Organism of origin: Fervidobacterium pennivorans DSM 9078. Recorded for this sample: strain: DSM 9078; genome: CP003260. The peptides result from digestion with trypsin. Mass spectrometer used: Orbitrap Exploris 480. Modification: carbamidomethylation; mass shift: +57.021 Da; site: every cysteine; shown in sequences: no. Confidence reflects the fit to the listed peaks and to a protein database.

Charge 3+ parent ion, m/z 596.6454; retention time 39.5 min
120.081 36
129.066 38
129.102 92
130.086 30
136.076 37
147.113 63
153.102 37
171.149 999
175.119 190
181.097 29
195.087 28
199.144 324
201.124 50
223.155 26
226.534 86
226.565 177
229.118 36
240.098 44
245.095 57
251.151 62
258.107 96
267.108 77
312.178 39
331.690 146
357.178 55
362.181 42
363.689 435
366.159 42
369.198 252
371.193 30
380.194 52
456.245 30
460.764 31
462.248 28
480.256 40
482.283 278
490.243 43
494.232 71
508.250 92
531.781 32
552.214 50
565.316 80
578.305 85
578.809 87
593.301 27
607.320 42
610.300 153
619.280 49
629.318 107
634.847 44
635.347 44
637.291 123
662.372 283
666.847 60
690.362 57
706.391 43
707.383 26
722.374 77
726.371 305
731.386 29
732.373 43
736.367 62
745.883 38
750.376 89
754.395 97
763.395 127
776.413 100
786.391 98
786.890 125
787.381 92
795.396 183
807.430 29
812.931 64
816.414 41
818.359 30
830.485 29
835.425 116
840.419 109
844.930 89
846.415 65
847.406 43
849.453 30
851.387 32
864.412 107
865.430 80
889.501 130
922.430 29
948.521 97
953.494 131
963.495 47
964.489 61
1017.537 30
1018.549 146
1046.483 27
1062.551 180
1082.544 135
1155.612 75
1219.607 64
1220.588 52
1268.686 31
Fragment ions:
- 175.119: y1
- 312.178: y2
- 369.198: y3
- 482.283: y4
- 629.318: y5
- 726.371: y6
- 363.689: y6^2+
- 840.419: y7
- 953.494: y8
- 1082.544: y9
- 1219.607: y10
- 610.300: y10^2+
- 666.847: y11^2+
- 795.396: y13^2+
- 844.930: y14^2+
- 199.144: b2
- 456.245: b4
- 706.391: b6
- 835.425: b7
- 948.521: b8
- 1062.551: b9
- 531.781: b9^2+
- 565.316: y5-CH4SO
- 662.372: y6-CH4SO
- 331.690: y6-CH4SO^2+
- 776.413: y7-CH4SO
- 889.501: y8-CH4SO
- 1018.549: y9-CH4SO
- 578.305: y10-CH4SO^2+
- 1268.686: y11-CH4SO
- 634.847: y11-CH4SO^2+
- 763.395: y13-CH4SO^2+
- 786.391: y13-H2O^2+
- 786.890: y13-NH3^2+
- 812.931: y14-CH4SO^2+
- 171.149: a2
- 807.430: a7
- 195.087: internal GH
- 201.124: internal VE-CO
- 223.155: internal LH-CO
- 229.118: internal VE
- 240.098: internal EQ-H2O
- 245.095: internal PM[Oxidation]
- 251.151: internal LH
- 258.107: internal EQ
- 267.108: internal HE
- 357.178: internal VEQ
- 362.181: internal LHE-H2O
- 371.193: internal EQL
- 380.194: internal LHE
- 494.232: internal HELN
- 508.250: internal EQLH
- 578.809: y10-CH4SO^2+ isotope
- 635.347: y11-CH4SO^2+ isotope
Matches: {"VVEQLHELNPM[Oxidation]LGHR": "99%"}
Elemental formula: C77H126N24O23S
Precursor mass error: -0.3 ppm
Explained intensity: 73%
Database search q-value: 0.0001
Source protein: Pyruvate, phosphate dikinase (Ferpe_0884, H9UBV4)
Protein positions: 657-671
Taxon: Fervidobacterium pennivorans
Precursor neutral mass: 1786.914 Da